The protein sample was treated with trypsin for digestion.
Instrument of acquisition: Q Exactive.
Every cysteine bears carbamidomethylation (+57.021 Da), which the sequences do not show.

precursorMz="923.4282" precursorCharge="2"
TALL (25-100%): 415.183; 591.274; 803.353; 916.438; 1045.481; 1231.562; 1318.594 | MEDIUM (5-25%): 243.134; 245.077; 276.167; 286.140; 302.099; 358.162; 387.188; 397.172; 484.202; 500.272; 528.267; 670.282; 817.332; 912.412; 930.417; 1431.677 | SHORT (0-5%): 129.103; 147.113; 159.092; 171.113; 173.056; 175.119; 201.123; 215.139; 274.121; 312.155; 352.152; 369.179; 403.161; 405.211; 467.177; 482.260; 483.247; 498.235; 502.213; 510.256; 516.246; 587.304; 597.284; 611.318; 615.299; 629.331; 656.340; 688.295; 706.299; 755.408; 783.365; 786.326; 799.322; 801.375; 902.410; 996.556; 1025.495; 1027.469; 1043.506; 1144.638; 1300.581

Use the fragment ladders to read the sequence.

With a charge of 2+, the precursor at m/z 923.4282 amounts to 1844.842 Da as a neutral molecule.

y series (read from the C-terminus; start 19.018, water plus a proton):
y1 175.119: +156.101 = R
y2 276.167: +101.048 = T
y3 405.211: +129.044 = E
y 591.274: +186.063 = a gap that may be W, or A + D, or E + G (this step gives no order)
y 706.299: +115.025 = a mass that would fit D
y 803.353: +97.054 = P
y 916.438: +113.085 = L/I
y 1045.481: +129.043 = E
y 1231.562: +186.081 = W
y 1318.594: +87.032 = S
y 1431.677: +113.083 = L/I
Last y -> MH+ (whole peptide): 414.17 = a stretch that the mass alone does not identify

Series: b; read from: N-terminus; start: a proton (1.007):
b2 171.113: +170.106 = a gap that may be A + V, or G + L/I (this step gives no order)
b3 286.140: +115.027 = D
b4 415.183: +129.043 = E
b5 528.267: +113.084 = L/I
b6 615.299: +87.032 = S
b7 801.375: +186.076 = W
b8 930.417: +129.042 = E
b9 1043.506: +113.089 = L/I

These steps get as far as {170.106}DELSWELP{115.025}{186.063}ETR, leaving the gaps open. L stands for leucine or isoleucine, which have the same mass.

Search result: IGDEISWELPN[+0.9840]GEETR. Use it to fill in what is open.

Gap 170.106 -> IG (170.106)
Gap 115.025 -> N[+0.9840] (115.027)
Gap 186.063 -> GE (186.064)
Its calculated mass is 1844.843 Da, and the precursor gives 1844.842.

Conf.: 99%
What each peak is: immonium W 159.092, b2 171.113, int(GD) 173.056, y1 175.119, int(IS) 201.123, int(EI-CO) 215.139, int(EI) 243.134, int(DE) 245.077, int(SW) 274.121, y2 276.167, b3 286.140, int(GDE) 302.099, int(DEI) 358.162, a4 387.188, b4-H2O 397.172, int(SWE) 403.161, y3 405.211, b4 415.183, a5 500.272, b5-H2O 510.256, y4-H2O 516.246, b5 528.267, a6 587.304, y5 591.274, b6-H2O 597.284, b6 615.299, y6-H2O 688.295, y6 706.299, b7-H2O 783.365, y7-NH3 786.326, b7 801.375, y7 803.353, b8-H2O 912.412, y8 916.438, b8 930.417, b9-H2O 1025.495, y9-H2O 1027.469, b9 1043.506, y9 1045.481, y10 1231.562, y11-H2O 1300.581, y11 1318.594, y12 1431.677